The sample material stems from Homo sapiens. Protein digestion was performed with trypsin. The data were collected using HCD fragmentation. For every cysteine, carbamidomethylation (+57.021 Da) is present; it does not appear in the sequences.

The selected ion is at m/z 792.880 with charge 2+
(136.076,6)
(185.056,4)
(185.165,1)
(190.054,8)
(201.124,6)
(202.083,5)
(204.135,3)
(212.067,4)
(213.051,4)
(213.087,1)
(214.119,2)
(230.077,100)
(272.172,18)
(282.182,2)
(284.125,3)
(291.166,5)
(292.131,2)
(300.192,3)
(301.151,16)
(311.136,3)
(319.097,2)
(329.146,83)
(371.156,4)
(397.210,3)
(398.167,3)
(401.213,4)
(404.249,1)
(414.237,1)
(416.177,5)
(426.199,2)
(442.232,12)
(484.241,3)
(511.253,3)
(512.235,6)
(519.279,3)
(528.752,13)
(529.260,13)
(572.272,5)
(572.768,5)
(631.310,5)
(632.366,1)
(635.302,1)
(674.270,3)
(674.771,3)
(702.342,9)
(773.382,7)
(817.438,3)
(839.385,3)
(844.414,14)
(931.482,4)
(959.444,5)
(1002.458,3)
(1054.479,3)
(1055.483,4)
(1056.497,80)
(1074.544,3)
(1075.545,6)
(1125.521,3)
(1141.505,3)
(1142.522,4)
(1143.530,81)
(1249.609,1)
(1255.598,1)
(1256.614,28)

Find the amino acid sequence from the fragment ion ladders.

Precursor at m/z 792.880 and 2+, hence neutral mass 1583.745 Da.

Start at 19.018 (water plus a proton) and follow the y series from the C-terminus:
y2 272.172: +253.154 = a gap, perhaps P + R
y3 401.213: +129.041 = E
y5 631.310: +230.097 = a gap, perhaps E + T, or M + V
y6 702.342: +71.032 = A
y7 773.382: +71.040 = A
y8 844.414: +71.032 = A
y9 959.444: +115.030 = D
y10 1056.497: +97.053 = P
y11 1143.530: +87.033 = S
y12 1256.614: +113.084 = L/I
Remaining mass between the last y ion and MH+: 328.14 = a gap, not read here

Here is the b series, read from the N-terminus and starting from a proton (1.007):
b2 230.077: +229.070 = a gap, perhaps D + N
b3 329.146: +99.069 = V
b4 442.232: +113.086 = L/I
b5 529.260: +87.028 = S

Sequence with mass gaps: <gap 229.070>VLSPDAAA<gap 230.097>E<gap 253.154>. L is written for L/I.

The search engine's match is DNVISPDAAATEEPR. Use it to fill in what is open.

DN accounts for the 229.070 gap (calc. 229.070).
TE accounts for the 230.097 gap (calc. 230.090).
PR accounts for the 253.154 gap (calc. 253.154).
The peptide's calculated mass is 1583.743 Da.

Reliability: confident
Matched peaks: {"b2": 230.077, "b3": 329.146, "y11": 1143.530, "y10": 1056.497, "y12": 1256.614, "y2": 272.172, "a3": 301.151, "y8": 844.414, "b5": 529.260, "y10^2+": 528.752, "b4": 442.232, "y6": 702.342, "y7": 773.382, "internal IS": 201.124, "b5-NH3": 512.235, "y5": 631.310, "y9": 959.444, "y11^2+ isotope": 572.768, "a2": 202.083, "y11^2+": 572.272, "internal SPDA": 371.156, "b2-H2O": 212.067, "b2-NH3": 213.051, "y3": 401.213, "b3-H2O": 311.136, "y11-H2O": 1125.521, "internal PDA": 284.125, "internal VIS": 300.192, "b5-H2O": 511.253, "internal VIS-H2O": 282.182, "internal NV": 214.119, "internal PDAAA": 426.199, "internal PD": 213.087, "a4": 414.237}